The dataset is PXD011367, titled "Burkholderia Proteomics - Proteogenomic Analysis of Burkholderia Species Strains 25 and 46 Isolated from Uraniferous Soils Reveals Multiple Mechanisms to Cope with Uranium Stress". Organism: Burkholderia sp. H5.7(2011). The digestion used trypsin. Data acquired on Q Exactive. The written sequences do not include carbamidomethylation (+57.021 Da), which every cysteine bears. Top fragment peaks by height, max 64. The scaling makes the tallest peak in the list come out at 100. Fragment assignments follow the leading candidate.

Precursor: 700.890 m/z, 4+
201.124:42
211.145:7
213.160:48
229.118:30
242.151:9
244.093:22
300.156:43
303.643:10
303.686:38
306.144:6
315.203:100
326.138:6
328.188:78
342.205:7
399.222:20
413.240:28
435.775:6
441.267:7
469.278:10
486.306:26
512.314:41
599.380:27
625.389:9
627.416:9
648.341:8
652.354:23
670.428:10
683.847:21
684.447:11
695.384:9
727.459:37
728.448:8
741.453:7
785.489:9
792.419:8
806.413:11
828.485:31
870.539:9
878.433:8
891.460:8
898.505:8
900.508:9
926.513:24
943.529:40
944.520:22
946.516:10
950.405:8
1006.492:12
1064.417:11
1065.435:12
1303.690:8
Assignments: 315.203 (y3 +PAK), 486.306 (y4 +K(carb)), 599.380 (y5 +L), 828.485 (y8 +AGT), 943.529 (y9 +D), 213.160 (b2 +VL), 328.188 (b3 +D), 441.267 (b4 +L), 512.314 (b5 +A), 625.389 (b6 +I), 1303.690 (b12), 652.354 (b12++), 201.124 (y2-NH3), 469.278 (y4-NH3), 342.205 (y6-NH3++), 926.513 (y9-NH3), 229.118 (int. LD), 242.151 (int. IQ), 244.093 (int. DQ), 300.156 (int. DLA), 413.240 (int. LDLA)
Proposed peptide: VLDLAIQEAVNHLVDQVDAGTLK(carb)PAK
How sure: low